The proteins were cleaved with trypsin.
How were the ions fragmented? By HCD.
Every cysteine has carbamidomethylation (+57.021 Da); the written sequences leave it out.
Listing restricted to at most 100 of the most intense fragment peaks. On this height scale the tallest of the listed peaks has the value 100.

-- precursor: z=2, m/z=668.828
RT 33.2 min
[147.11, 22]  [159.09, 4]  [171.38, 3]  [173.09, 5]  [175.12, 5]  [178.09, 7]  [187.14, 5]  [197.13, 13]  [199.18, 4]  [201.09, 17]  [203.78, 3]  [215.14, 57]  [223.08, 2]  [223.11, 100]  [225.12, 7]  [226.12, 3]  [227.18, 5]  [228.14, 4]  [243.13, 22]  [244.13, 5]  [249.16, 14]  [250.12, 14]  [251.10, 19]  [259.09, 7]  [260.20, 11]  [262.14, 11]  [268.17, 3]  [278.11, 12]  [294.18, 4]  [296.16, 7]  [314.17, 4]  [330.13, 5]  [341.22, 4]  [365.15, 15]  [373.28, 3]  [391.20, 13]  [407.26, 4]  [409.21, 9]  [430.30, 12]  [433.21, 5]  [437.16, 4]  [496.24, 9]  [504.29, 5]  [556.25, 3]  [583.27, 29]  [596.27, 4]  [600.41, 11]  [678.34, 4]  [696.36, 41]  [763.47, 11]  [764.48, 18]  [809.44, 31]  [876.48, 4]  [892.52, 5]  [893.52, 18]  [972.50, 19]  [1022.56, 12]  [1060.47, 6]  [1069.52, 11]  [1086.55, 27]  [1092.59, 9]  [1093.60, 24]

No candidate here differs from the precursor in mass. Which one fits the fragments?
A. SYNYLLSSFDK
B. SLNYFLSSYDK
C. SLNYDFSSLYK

Candidate A: SYNYLLSSFDK. Matched fragment ions of the b and y series: 11 for A, 2 for B and 1 for C.

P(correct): 99%
Fragment assignments: [(147.11, "y1"), (199.18, "int LL-CO"), (223.11, "a2"), (227.18, "int LL"), (244.13, "y2-H2O"), (250.12, "int YN-CO"), (251.10, "b2"), (262.14, "y2"), (278.11, "int YN"), (365.15, "b3"), (391.20, "y3-H2O"), (409.21, "y3"), (496.24, "y4"), (583.27, "y5"), (678.34, "y6-H2O"), (696.36, "y6"), (809.44, "y7"), (972.50, "y8"), (1069.52, "y9-NH3"), (1086.55, "y9")]
Looks chimeric with: ELAEEYGIGLIK (2+, m/z 667.87): b2 243.13, y2 260.20, y3 373.28, y4 430.30, y6 600.41, y7 763.47